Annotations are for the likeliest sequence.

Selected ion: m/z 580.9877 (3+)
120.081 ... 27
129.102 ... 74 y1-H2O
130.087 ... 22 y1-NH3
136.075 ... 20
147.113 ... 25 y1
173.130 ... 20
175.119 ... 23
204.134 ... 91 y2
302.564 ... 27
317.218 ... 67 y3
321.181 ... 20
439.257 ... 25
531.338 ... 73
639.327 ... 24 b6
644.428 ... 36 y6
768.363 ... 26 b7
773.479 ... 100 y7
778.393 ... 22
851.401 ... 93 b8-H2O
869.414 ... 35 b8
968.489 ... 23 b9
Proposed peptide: NGRVPDETVELTLIGK
Match probability: 99%
Next best: none found
Modified residues: none
Theoretical neutral mass: 1739.9418 Da
Precursor error: -0.3 ppm
Backbone bonds with an ion: 8 of 15
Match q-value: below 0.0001
Measured neutral mass: 1739.941 Da

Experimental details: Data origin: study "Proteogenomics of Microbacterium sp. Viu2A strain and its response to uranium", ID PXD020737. The biological source of the sample is Microbacterium sp. Experimental condition: strain: Viu2A. Cleavage enzyme: trypsin. MS used: Q Exactive HF.